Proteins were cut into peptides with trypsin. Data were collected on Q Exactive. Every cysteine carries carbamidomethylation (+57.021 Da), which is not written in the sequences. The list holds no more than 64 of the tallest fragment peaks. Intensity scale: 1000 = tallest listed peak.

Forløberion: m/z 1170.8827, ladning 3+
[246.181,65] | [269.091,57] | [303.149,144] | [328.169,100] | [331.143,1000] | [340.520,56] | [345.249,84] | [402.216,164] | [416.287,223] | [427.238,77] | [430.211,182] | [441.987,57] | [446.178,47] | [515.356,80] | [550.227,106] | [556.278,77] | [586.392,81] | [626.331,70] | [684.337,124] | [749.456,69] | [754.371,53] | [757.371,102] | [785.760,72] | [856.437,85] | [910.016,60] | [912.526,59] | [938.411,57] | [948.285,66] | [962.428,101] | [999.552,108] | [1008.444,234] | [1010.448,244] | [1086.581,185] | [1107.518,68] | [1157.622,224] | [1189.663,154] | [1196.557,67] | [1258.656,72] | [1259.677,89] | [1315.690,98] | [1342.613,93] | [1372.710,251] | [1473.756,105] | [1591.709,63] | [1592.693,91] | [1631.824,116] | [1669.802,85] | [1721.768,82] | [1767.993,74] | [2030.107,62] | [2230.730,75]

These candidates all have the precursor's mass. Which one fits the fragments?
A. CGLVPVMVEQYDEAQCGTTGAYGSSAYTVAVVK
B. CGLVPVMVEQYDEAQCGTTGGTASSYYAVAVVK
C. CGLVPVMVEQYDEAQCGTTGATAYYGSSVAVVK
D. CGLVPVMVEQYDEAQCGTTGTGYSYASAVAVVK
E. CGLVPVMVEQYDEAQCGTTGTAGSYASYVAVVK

Option: B; peptide: CGLVPVMVEQYDEAQCGTTGGTASSYYAVAVVK. Number of matched b and y ions: 14 for A, 21 for B, 14 for C, 16 for D and 16 for E.

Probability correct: 99%
Peak labels: {"331.14": "b3", "1372.71": "y14", "1157.62": "y11", "416.29": "y4", "1086.58": "y10", "430.21": "b4", "402.22": "a4", "303.15": "a3", "684.34": "internal PVMVEQ", "1631.82": "y17", "999.55": "y9", "1473.76": "y15", "757.37": "b7", "328.17": "internal PVM", "1315.69": "y13", "856.44": "b8", "345.25": "y3", "586.39": "y6", "515.36": "y5", "427.24": "internal VPVM", "556.28": "internal PVMVE", "1258.66": "y12", "626.33": "b6", "749.46": "y7", "246.18": "y2", "1591.71": "b14", "912.53": "y8"}